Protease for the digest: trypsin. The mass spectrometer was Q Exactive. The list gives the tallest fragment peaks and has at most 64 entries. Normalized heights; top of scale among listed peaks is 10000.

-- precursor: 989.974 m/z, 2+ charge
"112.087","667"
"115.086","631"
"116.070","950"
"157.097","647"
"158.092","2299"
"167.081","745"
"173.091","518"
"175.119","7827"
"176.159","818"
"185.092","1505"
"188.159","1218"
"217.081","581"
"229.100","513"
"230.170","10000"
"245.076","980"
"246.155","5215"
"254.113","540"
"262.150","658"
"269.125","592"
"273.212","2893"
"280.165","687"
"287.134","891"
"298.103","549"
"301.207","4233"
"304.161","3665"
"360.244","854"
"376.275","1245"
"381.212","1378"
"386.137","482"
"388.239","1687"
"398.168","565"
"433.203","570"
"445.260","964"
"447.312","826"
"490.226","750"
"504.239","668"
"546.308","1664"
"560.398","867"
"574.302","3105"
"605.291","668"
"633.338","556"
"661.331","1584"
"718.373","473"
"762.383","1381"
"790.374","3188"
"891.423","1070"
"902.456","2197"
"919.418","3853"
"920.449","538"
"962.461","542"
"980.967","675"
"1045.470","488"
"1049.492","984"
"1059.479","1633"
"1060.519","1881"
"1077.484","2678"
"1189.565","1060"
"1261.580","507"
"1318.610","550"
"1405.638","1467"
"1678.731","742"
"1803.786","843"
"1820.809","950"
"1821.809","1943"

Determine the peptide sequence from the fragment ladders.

Precursor m/z 989.974, charge 2+, neutral mass 1977.933 Da.

y series from the C-terminal end, starting value H2O + H+ (19.018):
y1 175.119: +156.101 = R
y2 304.161: +129.042 = E
y3 433.203: +129.042 = E
y4 504.239: +71.036 = A
y5 605.291: +101.052 = T
y6 718.373: +113.082 = L/I
y8 902.456: +184.083 = maybe P + S; order not shown
y10 1060.519: +158.063 = maybe A + S, or G + T; order not shown
y11 1189.565: +129.046 = E
y12 1318.610: +129.045 = E
y13 1405.638: +87.028 = S
y? 1678.731: +273.093 = maybe S + W; order not shown
MH+ - last y ion: 300.21 = A with the terminal +229.16

b ions: N-terminus first, starting mass one proton (1.007):
b1 301.207: +300.200 = A with the terminal +229.16
b2 388.239: +87.032 = S
b3 445.260: +57.021 = G
b4 574.302: +129.042 = E
b5 661.331: +87.029 = S
b6 790.374: +129.043 = E
b7 919.418: +129.044 = E
b9 1077.484: +158.066 = maybe A + S, or G + T; order not shown
b11 1261.580: +184.096 = maybe P + S; order not shown

So far the sequence reads [+229.1629]-ASGESEE[158.066 Da][184.096 Da]LTAEER, with masses in place of the unread parts. I and L are not distinguished.

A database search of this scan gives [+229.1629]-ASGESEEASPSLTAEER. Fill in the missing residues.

AS accounts for the 158.066 gap (calc. 158.069).
PS accounts for the 184.096 gap (calc. 184.085).
Its calculated mass is 1977.933 Da, and the precursor gives 1977.933.

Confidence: secure
Fragment annotation: 112.087 [imm R-NH3]; 157.097 [SP-CO internal]; 158.092 [y1-NH3]; 167.081 [SP-H2O internal]; 173.091 [TA internal]; 175.119 [y1]; 185.092 [SP internal]; 217.081 [ES internal]; 230.170 [whole tag]; 273.212 [a1]; 287.134 [y2-NH3]; 301.207 [b1]; 304.161 [y2]; 360.244 [a2]; 388.239 [b2]; 433.203 [y3]; 445.260 [b3]; 504.239 [y4]; 546.308 [a4]; 574.302 [b4]; 605.291 [y5]; 633.338 [a5]; 661.331 [b5]; 718.373 [y6]; 762.383 [a6]; 790.374 [b6]; 891.423 [a7]; 902.456 [y8]; 919.418 [b7]; 980.967 [p-H2O^2]; 1049.492 [a9]; 1059.479 [b9-H2O]; 1060.519 [y10]; 1077.484 [b9]; 1189.565 [y11]; 1261.580 [b11]; 1318.610 [y12]; 1405.638 [y13]; 1678.731 [y16]